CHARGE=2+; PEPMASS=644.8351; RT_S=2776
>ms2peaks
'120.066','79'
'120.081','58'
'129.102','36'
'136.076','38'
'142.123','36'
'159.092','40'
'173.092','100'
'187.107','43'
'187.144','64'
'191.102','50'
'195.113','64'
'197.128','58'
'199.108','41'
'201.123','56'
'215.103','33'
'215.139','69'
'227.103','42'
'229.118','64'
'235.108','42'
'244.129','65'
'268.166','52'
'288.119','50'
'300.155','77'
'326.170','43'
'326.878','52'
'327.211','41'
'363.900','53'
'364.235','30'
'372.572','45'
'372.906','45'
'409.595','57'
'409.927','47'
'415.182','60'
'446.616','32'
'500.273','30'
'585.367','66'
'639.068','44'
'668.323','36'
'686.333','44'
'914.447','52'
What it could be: {"LTADVDALDIAAT": 0.99}
Modifications: none | Elemental formula: C55H93N13O22 | Monoisotopic mass: 1287.6558 Da | Error: -0.1 ppm | Cleavages seen: 6 of 12 | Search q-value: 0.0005 | Neutral mass: 1287.656 Da | Residues whose order the peaks leave open: L1-T2, A3-V5, D6-A7, L8-D9, I10-A11
Peak labels: 120.07 y(1); 191.10 y(2); 215.14 b(2); 500.27 b(5); 686.33 b(7); 914.45 b(9); 173.09 y(2)-18; 244.13 y(3)-18; 197.13 b(2)-18; 268.17 b(3)-18; 668.32 b(7)-18; 187.14 a(2); 288.12 int TAD; 300.16 int DAL; 415.18 int DALD

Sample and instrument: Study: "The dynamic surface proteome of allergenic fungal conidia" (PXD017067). The sample: organism: Alternaria alternata; material: resting conidia. The proteins underwent trypsin digestion. The instrument was Q Exactive.